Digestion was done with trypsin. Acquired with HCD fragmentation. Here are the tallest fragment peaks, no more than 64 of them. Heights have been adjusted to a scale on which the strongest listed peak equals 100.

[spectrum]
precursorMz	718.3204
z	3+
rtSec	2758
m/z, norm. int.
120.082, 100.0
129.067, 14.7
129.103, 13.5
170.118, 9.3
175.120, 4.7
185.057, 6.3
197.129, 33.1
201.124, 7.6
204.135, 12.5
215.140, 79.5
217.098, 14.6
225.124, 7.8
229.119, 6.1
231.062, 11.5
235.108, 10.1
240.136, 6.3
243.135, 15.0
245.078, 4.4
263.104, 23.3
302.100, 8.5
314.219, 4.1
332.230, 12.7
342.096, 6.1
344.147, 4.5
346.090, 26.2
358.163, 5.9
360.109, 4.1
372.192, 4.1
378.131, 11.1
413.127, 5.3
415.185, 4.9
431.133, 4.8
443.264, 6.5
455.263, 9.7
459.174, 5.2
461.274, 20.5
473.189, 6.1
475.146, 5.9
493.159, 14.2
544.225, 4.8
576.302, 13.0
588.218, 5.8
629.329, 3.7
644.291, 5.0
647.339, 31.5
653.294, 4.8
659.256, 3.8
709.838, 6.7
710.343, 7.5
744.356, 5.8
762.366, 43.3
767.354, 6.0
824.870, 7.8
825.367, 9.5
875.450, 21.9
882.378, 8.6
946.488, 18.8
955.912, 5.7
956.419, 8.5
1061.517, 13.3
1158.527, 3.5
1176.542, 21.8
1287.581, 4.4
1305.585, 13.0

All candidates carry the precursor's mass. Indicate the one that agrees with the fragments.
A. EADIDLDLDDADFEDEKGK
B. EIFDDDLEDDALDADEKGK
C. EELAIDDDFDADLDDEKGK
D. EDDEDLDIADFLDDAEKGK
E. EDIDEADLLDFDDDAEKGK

Answer: B
Series b and y, matched ions: 5 for A, 18 for B, 4 for C, 8 for D and 8 for E.

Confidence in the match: 99%
Peaks accounted for: [(120.082, "imm(F)"), (129.103, "y1-H2O"), (201.124, "internal DL-CO"), (204.135, "y2"), (215.140, "a2"), (225.124, "b2-H2O"), (229.119, "internal DL"), (231.062, "internal DD"), (235.108, "internal FD-CO"), (243.135, "b2"), (245.078, "internal ED"), (263.104, "internal FD"), (302.100, "internal DDA"), (314.219, "y3-H2O"), (332.230, "y3"), (344.147, "internal DDL"), (346.090, "internal DDD"), (358.163, "internal DLE"), (372.192, "b3-H2O"), (378.131, "internal FDD"), (415.185, "internal DDAL"), (443.264, "y4-H2O"), (459.174, "internal DDDL"), (461.274, "y4"), (473.189, "internal DDLE"), (493.159, "internal FDDD"), (576.302, "y5"), (629.329, "y6-H2O"), (644.291, "y12-H2O++"), (647.339, "y6"), (653.294, "y12++"), (709.838, "y13++"), (710.343, "y13++ isotope"), (744.356, "y7-H2O"), (762.366, "y7"), (767.354, "y14++"), (824.870, "y15++"), (825.367, "y15++ isotope"), (875.450, "y8"), (882.378, "y16++"), (946.488, "y9"), (955.912, "y17++"), (956.419, "y17++ isotope"), (1061.517, "y10"), (1158.527, "y11-H2O"), (1176.542, "y11"), (1287.581, "y12-H2O"), (1305.585, "y12")]